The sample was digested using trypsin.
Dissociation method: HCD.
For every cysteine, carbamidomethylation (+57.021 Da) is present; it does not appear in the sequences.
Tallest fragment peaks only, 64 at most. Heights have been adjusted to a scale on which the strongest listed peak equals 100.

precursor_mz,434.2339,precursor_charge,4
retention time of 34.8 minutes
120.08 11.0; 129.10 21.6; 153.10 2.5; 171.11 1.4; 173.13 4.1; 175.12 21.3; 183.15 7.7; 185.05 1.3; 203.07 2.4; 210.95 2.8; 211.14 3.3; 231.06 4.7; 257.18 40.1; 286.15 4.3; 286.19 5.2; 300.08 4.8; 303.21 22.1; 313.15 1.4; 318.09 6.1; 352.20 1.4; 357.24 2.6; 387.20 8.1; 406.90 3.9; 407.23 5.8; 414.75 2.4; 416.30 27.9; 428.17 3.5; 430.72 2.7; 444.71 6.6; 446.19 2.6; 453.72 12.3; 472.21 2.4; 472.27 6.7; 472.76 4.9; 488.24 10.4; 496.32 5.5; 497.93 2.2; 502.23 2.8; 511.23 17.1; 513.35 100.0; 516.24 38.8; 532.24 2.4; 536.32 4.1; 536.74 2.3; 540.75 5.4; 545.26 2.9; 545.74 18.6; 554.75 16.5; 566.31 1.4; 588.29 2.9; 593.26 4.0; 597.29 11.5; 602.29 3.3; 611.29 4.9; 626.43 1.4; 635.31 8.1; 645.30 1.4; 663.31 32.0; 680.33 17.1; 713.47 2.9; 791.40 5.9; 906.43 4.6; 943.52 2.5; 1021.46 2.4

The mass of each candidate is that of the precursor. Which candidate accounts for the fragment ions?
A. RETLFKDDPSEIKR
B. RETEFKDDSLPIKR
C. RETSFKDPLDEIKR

Answer: B, RETEFKDDSLPIKR. The matched b and y ions number 5 for A, 24 for B and 5 for C.

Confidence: 99%
Peak assignments:
y1+ +R: 175.12
y2+ +K: 303.21
y3+ +I: 416.30
y4+ +P: 513.35
y4++: 257.18
y5+ +L: 626.43
y6+ +S: 713.47
y6++: 357.24
y7++ +D: 414.75
y8+ +D: 943.52
y8++: 472.27
y9++ +K: 536.32
y10+++ +F: 406.90
b2+ +RE: 286.15
b3+ +T: 387.20
b4+ +E: 516.24
b5+ +F: 663.31
b6+ +K: 791.40
b7+ +D: 906.43
b7++: 453.72
b8+ +D: 1021.46
b8++: 511.23
b9++ +S: 554.75
b10++ +L: 611.29
y2-NH3+: 286.19
y4-NH3+: 496.32
b5-H2O+: 645.30
b7-H2O++: 444.71
b8-H2O++: 502.23
b9-H2O++: 545.74
b10-H2O++: 602.29
a4+: 488.24
a5+: 635.31
internal LP-CO: 183.15
internal DS-H2O: 185.05
internal DS: 203.07
internal LP: 211.14
internal DD: 231.06
internal DDS-H2O: 300.08
internal DDS: 318.09
internal KDDS: 446.19
imm. F: 120.08
y10+++ M+1: 407.23